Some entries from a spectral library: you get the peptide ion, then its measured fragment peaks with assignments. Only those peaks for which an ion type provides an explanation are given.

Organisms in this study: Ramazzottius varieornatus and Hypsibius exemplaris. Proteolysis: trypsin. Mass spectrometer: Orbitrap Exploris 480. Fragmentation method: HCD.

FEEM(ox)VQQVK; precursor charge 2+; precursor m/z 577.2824
120.081,100.0 = imm F;
147.113,16.9 = y1;
246.181,5.9 = y2;
249.123,62.1 = a2;
277.119,26.6 = b2;
357.217,5.1 = y3-NH3;
374.238,5.9 = y3;
406.164,10.1 = b3;
485.274,6.7 = y4-NH3;
502.300,13.6 = y4;
601.364,11.9 = y5;
748.403,13.0 = y6;
813.445,14.8 = y7-CH4SO;
877.452,25.1 = y7;
942.491,8.9 = y8-CH4SO;
1006.498,6.7 = y8
Posterior probability: 0.99

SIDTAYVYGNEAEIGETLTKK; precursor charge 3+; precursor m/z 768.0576
173.129,100.0 = a2;
199.070,4.5 = int(DT-H2O);
201.124,22.9 = b2;
217.081,8.3 = int(DT);
235.108,4.5 = int(AY);
235.144,14.9 = int(YV-CO);
263.138,5.4 = int(YV);
270.107,14.6 = int(DTA-H2O);
288.119,10.4 = int(DTA);
316.151,6.6 = b3;
334.176,5.2 = int(AYV);
336.157,3.5 = int(TAY);
376.257,6.4 = y3;
399.188,3.7 = b4-H2O;
435.228,3.1 = int(TAYV);
451.183,9.8 = int(DTAY);
464.182,3.9 = int(YGNE);
470.224,9.3 = b5-H2O;
489.347,3.4 = y4;
590.394,6.7 = y5;
695.362,8.1 = y13(2+);
776.453,20.2 = y7;
776.896,22.9 = y14(2+);
826.428,12.6 = y15(2+);
889.534,10.6 = y8;
907.959,15.4 = y16(2+);
943.486,4.0 = y17(2+);
993.994,4.5 = y18(2+);
1018.580,14.0 = y9;
1051.519,9.5 = y19(2+);
1052.017,15.0 = y19(2+) M+1;
1089.618,14.1 = y10;
1218.665,4.6 = y11;
1332.694,5.3 = y12;
1389.731,18.6 = y13;
1552.794,18.1 = y14;
1553.789,19.2 = y14 M+1;
1651.863,6.7 = y15
Posterior probability: 0.90

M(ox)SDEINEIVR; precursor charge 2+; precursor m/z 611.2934
171.076,6.5 = b2-CH4SO;
175.119,27.2 = y1;
207.080,26.8 = a2;
217.064,4.7 = b2-H2O;
235.075,37.6 = b2;
244.094,3.3 = int(NE);
245.078,5.4 = int(DE);
257.161,2.0 = y2-NH3;
274.188,19.2 = y2;
286.104,6.9 = b3-CH4SO;
332.094,6.1 = b3-H2O;
350.102,15.2 = b3;
357.178,3.9 = int(EIN);
387.271,18.0 = y3;
415.147,5.5 = b4-CH4SO;
451.147,2.4 = a4;
461.134,3.9 = b4-H2O;
479.144,21.9 = b4;
516.315,19.4 = y4;
528.771,8.2 = y9-H2O(2+);
592.226,2.4 = b5;
602.283,4.7 = precursor-H2O(2+);
602.781,9.4 = precursor-NH3(2+);
613.330,7.1 = y5-NH3;
630.357,100.0 = y5;
726.413,3.1 = y6-NH3;
743.442,63.1 = y6;
854.474,11.8 = y7-H2O;
855.460,3.7 = y7-NH3;
872.484,49.8 = y7;
969.502,4.8 = y8-H2O;
987.512,70.9 = y8;
1056.532,7.3 = y9-H2O;
1074.544,43.3 = y9
Posterior probability: 0.99

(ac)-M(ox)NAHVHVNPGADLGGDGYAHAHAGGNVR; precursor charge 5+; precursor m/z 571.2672
209.105,14.9 = int(AH);
226.119,12.7 = int(PGA);
230.077,10.6 = int(GGD);
341.145,58.7 = int(PGAD);
355.689,9.8 = y7(2+);
374.668,7.6 = b6(2+);
403.868,16.3 = y12(3+);
459.738,21.2 = y9(2+);
461.216,9.4 = y14(3+);
481.217,34.1 = b8(2+);
495.254,34.5 = y10(2+);
502.275,22.9 = y5;
512.189,8.8 = b4;
558.257,28.7 = b10(2+);
573.311,21.2 = y6;
593.779,9.8 = b11(2+);
605.296,60.6 = y12(2+);
642.777,14.5 = b12-NH3(2+);
651.290,100.0 = b12(2+);
662.809,13.1 = y13(2+);
663.313,17.9 = y13(2+) M+1;
691.322,35.4 = y14(2+);
710.371,32.7 = y7;
719.830,59.1 = y15(2+);
748.329,11.2 = b6;
781.409,31.1 = y8;
847.382,9.4 = b7;
897.434,8.5 = b8-CH4SO;
918.457,8.1 = y9;
961.422,35.4 = b8
Posterior probability: 0.99

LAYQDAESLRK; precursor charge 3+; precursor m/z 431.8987
136.076,100.0 = imm Y;
147.113,5.0 = y1;
157.134,55.5 = a2;
185.129,17.2 = b2;
201.089,4.2 = int(AE);
207.112,29.2 = int(AY-CO);
235.108,10.1 = int(AY);
244.092,8.5 = int(QD);
264.136,4.6 = int(YQ-CO);
292.130,16.0 = int(YQ);
407.159,6.6 = int(YQD);
409.721,8.0 = y7(2+);
416.298,4.7 = y3;
464.746,22.1 = y8-H2O(2+);
465.241,49.2 = y8-NH3(2+);
473.753,15.7 = y8(2+);
503.331,27.4 = y4;
555.281,40.1 = y9(2+);
590.802,16.4 = y10(2+);
614.366,4.2 = y5-H2O;
632.375,22.3 = y5;
703.413,37.5 = y6;
818.438,84.6 = y7;
929.464,19.4 = y8-NH3;
946.498,34.0 = y8
Posterior probability: 0.99

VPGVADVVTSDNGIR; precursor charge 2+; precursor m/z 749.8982
254.150,73.9 = b3;
539.275,31.1 = b6;
700.366,98.4 = y14(2+);
762.370,54.4 = y7;
861.444,100.0 = y8;
960.513,33.2 = y9;
1075.527,82.0 = y10;
1146.581,94.4 = y11;
1302.681,68.4 = y13
Posterior probability: 0.99